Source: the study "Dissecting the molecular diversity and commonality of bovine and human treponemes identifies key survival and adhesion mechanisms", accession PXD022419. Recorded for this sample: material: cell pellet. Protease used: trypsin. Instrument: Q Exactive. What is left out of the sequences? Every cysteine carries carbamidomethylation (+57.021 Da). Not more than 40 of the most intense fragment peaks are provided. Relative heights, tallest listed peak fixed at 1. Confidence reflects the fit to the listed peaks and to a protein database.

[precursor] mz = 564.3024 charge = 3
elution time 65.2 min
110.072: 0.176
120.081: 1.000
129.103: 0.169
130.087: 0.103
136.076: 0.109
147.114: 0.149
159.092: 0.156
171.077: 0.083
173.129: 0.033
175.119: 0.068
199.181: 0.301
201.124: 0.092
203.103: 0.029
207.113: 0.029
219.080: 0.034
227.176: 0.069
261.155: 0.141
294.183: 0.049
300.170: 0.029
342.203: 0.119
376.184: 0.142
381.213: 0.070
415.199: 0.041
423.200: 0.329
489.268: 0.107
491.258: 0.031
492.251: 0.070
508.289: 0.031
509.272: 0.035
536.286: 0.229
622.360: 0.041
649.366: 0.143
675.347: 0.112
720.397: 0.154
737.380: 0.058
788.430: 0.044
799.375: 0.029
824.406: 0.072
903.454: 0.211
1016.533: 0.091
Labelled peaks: [(147.114, "y1 +K"), (294.183, "y2 +F"), (381.213, "y3 +S"), (509.272, "y4 +Q"), (622.360, "y5 +I"), (737.380, "y6 +D"), (824.406, "y7 +S"), (788.430, "y14^2"), (423.200, "b4"), (536.286, "b5 +I"), (649.366, "b6 +I"), (720.397, "b7 +A"), (129.103, "y1-18"), (130.087, "y1-17"), (491.258, "y4-18"), (492.251, "y4-17"), (508.289, "a5"), (199.181, "II-28 internal"), (227.176, "II internal"), (110.072, "imm(H)"), (120.081, "imm(F)")]
Best candidate: DGIHIIAFSDIQSFK (99%)
Mods: none; Precursor error: +7.5 ppm; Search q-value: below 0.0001; Neutral mass: 1689.885 Da